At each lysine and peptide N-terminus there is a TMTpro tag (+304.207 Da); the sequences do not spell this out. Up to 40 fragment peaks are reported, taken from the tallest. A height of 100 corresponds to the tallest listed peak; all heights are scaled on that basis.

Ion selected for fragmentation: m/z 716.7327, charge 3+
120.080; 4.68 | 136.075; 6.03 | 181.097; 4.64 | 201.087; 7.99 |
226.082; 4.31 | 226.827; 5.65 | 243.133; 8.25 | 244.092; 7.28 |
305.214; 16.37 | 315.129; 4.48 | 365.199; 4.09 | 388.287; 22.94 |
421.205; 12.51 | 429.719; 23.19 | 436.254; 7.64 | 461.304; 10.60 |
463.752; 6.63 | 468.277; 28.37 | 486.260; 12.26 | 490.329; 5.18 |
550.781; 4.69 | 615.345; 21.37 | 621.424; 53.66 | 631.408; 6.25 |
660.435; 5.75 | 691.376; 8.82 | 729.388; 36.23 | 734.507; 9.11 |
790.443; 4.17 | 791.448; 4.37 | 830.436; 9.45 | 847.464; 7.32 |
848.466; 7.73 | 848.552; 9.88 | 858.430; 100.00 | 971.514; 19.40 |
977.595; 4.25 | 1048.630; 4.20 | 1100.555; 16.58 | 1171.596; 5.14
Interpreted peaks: y3 = 621.424; y4 = 734.507; y5 = 848.552; y6 = 977.595; y7 = 1048.630; b1 = 468.277; b2 = 615.345; b3 = 729.388; b4 = 858.430; b5 = 971.514; b6 = 1100.555; b7 = 1171.596; a4 = 830.436; int. EA = 201.087; int. NE-H2O = 226.082; int. EL = 243.133; int. NE = 244.092; int. AEN = 315.129; int. KG = 490.329; int. NIK = 660.435; imm. F = 120.080; imm. Y = 136.075; tag ion = 305.214
Proposed sequence: YFNELEAENIKGL
Confidence: 0.99
Alternatives: n/a
PTMs: only the fixed ones
Molecular formula: C86[13C]14H156N18[15N]4O29
Calculated monoisotopic mass: 2147.1760 Da
Backbone bonds with an ion: 10 of 12
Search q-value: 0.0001
Measured neutral mass: 2147.176 Da

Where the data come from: The sample was digested using trypsin. Recorded on Orbitrap Fusion Lumos.